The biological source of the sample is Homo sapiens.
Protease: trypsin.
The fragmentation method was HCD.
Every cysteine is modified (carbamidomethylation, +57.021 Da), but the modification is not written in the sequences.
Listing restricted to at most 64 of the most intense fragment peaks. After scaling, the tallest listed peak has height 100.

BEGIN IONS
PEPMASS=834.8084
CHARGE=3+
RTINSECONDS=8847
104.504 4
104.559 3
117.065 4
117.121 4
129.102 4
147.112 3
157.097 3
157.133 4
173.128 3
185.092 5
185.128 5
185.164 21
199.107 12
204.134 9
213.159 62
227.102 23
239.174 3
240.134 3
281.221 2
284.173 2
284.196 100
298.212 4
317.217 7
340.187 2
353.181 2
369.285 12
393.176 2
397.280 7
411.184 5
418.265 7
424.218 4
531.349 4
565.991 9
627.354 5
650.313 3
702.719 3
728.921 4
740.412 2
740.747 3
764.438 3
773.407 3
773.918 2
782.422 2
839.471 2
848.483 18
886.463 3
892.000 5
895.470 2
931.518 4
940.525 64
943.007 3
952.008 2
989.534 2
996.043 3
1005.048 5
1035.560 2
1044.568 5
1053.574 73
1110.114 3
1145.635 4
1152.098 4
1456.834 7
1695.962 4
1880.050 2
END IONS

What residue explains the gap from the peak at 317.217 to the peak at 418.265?
The separation is 101.048, consistent with threonine (T) at residue mass 101.048.

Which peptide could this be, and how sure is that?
{"VLALPEPSPAAPTLRSELELTLGK": "99%"}

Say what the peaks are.
129.102,y1-H2O
147.112,y1
157.097,internal-PS-CO
157.133,internal-LA-CO
185.092,internal-PS
185.128,internal-LA
185.164,a2
199.107,internal-PT
204.134,y2
213.159,b2
227.102,internal-PE
240.134,internal-PAA
284.196,b3
298.212,internal-LAL
317.217,y3
340.187,internal-LPE
353.181,internal-PSPA
369.285,a4
397.280,b4
411.184,internal-PEPS
418.265,y4
424.218,internal-PSPAA
531.349,y5
728.921,y13++
740.412,y21+++
740.747,y21+++ M+1
764.438,y14++
839.471,y16-H2O++
848.483,y16++
892.000,y17++
931.518,y18-H2O++
940.525,y18++
996.043,y19-H2O++
1005.048,y19++
1044.568,y20-H2O++
1053.574,y20++
1110.114,y21++
1456.834,y13
1695.962,y16
1880.050,y18